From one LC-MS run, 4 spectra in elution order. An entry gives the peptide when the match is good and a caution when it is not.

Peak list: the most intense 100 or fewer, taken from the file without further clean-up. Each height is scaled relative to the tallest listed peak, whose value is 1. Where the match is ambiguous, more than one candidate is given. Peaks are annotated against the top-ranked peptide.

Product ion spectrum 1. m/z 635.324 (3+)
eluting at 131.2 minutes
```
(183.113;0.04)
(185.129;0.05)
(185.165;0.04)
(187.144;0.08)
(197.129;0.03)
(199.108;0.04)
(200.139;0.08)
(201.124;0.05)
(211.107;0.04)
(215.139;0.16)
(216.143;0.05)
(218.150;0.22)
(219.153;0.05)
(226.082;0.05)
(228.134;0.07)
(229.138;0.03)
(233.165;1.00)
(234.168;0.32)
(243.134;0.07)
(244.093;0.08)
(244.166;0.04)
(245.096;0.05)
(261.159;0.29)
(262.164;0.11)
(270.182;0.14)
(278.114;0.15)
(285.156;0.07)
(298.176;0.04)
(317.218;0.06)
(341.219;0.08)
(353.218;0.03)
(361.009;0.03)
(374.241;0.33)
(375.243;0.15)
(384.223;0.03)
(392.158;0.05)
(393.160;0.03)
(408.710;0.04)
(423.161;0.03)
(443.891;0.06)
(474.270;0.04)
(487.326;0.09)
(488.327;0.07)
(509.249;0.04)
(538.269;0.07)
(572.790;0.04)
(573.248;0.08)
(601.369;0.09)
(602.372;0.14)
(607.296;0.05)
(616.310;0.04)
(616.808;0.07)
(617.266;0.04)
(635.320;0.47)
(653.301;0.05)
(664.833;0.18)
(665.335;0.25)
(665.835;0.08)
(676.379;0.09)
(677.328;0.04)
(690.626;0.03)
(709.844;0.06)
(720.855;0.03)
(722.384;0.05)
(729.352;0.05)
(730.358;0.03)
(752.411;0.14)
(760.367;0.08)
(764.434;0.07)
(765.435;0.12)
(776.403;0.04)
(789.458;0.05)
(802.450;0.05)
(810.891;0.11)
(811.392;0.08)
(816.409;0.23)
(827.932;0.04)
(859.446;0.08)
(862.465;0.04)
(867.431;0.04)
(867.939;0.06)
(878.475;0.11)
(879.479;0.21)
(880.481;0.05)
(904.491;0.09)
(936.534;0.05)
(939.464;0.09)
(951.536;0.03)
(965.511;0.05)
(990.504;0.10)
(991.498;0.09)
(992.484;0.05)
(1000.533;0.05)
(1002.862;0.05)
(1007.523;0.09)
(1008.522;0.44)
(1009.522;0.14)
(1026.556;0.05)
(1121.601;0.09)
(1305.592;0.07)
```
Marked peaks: 261.159 -> y3, 262.164 -> y3 iso1, 653.301 -> y12++, 709.844 -> y13++, 722.384 -> y7, 760.367 -> y14++, 810.891 -> y15++, 811.392 -> y15++ iso1, 859.446 -> y8, 867.431 -> y16++, 867.939 -> y16++ iso1, 1305.592 -> y12
Suggested sequence: AVLTTIDEAMHGKFEGGK (high, 90%)
Calculated mass: 1902.9509 Da | Bond coverage: 8 of 17 | Neutral mass: 1902.950 Da

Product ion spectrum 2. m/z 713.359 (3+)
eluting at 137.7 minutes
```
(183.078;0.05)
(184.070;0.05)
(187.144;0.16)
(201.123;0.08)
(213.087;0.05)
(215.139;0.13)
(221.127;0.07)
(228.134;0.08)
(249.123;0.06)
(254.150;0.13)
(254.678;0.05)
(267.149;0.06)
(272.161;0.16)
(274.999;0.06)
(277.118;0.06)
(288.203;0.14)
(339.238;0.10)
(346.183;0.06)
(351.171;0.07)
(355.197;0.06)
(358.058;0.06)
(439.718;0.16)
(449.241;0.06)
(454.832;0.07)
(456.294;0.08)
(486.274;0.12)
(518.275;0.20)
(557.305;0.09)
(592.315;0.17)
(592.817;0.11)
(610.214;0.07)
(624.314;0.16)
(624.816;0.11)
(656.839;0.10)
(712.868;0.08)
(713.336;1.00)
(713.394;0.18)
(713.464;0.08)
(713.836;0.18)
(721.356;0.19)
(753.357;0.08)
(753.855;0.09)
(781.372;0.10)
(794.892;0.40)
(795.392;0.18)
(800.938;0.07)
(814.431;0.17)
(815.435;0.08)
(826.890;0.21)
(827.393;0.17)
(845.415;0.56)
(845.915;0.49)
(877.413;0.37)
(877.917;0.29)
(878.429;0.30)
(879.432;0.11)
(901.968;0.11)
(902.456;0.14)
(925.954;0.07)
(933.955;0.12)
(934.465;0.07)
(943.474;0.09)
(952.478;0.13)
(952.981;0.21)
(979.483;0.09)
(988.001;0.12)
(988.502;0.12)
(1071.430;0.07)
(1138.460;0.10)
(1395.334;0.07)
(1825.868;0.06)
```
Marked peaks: 254.150 -> b3-H2O, 272.161 -> b3, 288.203 -> y2, 456.294 -> y4, 486.274 -> y8-CH4SO++, 518.275 -> y8++, 592.315 -> y10-CH4SO++, 592.817 -> y10-CH4SO++ iso1, 624.314 -> y10++, 624.816 -> y10++ iso1, 721.356 -> y12-CH4SO++, 753.357 -> y12++, 753.855 -> y12++ iso1, 794.892 -> y13-CH4SO++, 795.392 -> y13-CH4SO++ iso1, 826.890 -> y13++, 827.393 -> y13++ iso1, 845.415 -> y14-CH4SO++, 845.915 -> y14-CH4SO++ iso1, 877.413 -> y14++, 877.917 -> y14++ iso1, 933.955 -> y15++, 934.465 -> y15++ iso1
Suggested sequence: VATLTFEEPDM(+15.99)ERFPALR (high, 90%)
Calculated mass: 2137.0514 Da | Bond coverage: 8 of 17 | Neutral mass: 2137.055 Da
Probable co-eluting peptide: VALGGAQELYGVTPDLTTM(+15.99)GK (3+, m/z 713.03): 351.171 -> y3, 781.372 -> y7, 878.429 -> y8, 979.483 -> y9

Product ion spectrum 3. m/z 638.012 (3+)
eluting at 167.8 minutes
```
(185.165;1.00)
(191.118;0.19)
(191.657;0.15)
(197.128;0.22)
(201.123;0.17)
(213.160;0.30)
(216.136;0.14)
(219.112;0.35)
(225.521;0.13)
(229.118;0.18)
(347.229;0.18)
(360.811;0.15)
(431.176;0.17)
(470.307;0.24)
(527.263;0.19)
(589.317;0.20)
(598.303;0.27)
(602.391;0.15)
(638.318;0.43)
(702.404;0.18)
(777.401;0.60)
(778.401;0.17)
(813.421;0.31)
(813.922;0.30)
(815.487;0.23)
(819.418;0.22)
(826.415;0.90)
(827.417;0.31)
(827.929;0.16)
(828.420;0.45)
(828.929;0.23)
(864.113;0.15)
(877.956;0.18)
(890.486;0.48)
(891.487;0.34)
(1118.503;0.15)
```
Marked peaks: 216.136 -> y2-H2O, 347.229 -> y3, 431.176 -> int(SDID), 527.263 -> b5, 598.303 -> b6, 777.401 -> y7, 778.401 -> y7 iso1, 826.415 -> b8, 827.417 -> b8 iso1, 890.486 -> y8, 891.487 -> y8 iso1
Suggested sequence: MPLNAAIDPVLSDIDLSK (high, 90%)
Calculated mass: 1911.0023 Da | Bond coverage: 6 of 17 | Neutral mass: 1911.014 Da

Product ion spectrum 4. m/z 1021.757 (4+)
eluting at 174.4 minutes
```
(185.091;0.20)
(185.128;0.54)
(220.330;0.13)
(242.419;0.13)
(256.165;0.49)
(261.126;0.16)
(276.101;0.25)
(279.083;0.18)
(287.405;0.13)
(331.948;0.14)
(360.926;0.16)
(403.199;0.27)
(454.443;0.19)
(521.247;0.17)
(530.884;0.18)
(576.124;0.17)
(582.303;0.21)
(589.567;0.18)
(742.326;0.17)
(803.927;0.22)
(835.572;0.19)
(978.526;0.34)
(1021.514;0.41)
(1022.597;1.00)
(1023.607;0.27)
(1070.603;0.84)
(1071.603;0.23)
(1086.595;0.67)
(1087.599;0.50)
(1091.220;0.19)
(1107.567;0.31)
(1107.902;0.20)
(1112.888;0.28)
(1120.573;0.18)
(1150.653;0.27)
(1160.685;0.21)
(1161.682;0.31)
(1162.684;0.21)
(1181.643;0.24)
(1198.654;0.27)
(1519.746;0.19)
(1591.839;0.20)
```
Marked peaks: 185.128 -> b2, 256.165 -> b3, 403.199 -> b4, 803.927 -> y14++, 1022.597 -> y9-CH4SO, 1023.607 -> y9-CH4SO iso1, 1086.595 -> y9, 1087.599 -> y9 iso1, 1150.653 -> y10-CH4SO, 1519.746 -> y27++
Suggested sequence: IAAM(+15.99)MQSPSIFIFTHDSIGLGEDGPTHQPIEQLAM(+15.99)LR (very low, 35%); IAAM(+15.99)M(+15.99)QSPSIFIFTHDSIGLGEDGPTHQPIEQLAMLR (very low, 15%); IAAMM(+15.99)QSPSIFIFTHDSIGLGEDGPTHQPIEQLAM(+15.99)LR (very low, 10%)
Neutral mass: 4082.999 Da

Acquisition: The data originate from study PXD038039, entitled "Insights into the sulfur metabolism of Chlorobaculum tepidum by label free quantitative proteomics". Sampled organism(s): Chlorobaculum tepidum TLS. Sample details: material: whole cell lysate; time: 40 hours post incubation. Protease: trypsin. The method of fragmentation was HCD.